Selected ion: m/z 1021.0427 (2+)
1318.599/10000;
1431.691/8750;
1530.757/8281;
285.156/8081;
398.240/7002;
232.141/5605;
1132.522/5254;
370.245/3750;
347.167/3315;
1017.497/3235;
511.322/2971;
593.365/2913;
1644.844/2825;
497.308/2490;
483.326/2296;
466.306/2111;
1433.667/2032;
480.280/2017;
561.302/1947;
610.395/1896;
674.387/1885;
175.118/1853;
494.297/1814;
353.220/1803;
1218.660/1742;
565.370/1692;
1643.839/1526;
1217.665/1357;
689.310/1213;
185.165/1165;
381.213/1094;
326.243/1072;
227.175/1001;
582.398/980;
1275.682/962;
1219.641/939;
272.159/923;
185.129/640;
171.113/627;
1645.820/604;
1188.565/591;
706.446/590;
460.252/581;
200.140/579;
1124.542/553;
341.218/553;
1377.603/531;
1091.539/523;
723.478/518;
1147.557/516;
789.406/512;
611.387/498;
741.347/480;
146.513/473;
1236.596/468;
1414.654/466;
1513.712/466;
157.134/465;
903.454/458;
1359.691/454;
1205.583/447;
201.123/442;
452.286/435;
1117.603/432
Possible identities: {"LGNLIVLWDNNDITIDGR": "99%"}
Mods: none
Monoisotopic mass: 2040.0640 Da
Taxon: Paracoccus denitrificans
Assignments:
171.11: b2
175.12: y1
227.18: int LI
232.14: y2
285.16: b3
326.24: int LIV
341.22: int NLI
347.17: y3
370.25: a4
381.21: b4-NH3
398.24: b4
460.25: y4
483.33: a5
494.30: b5-NH3
511.32: b5
561.30: y5
582.40: a6
593.37: b6-NH3
610.40: b6
674.39: y6
706.45: b7-NH3
723.48: b7
789.41: y7
903.45: y8
1017.50: y9
1132.52: y10
1318.60: y11
1414.65: y12-NH3
1431.69: y12
1513.71: y13-NH3
1530.76: y13
1643.84: y14
1644.84: y14 13C

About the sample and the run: The material is from Paracoccus denitrificans SD1. Sample conditions: material: cells. Enzyme used for proteolysis: trypsin. The instrument was Orbitrap Exploris 480, and the fragmentation method was HCD.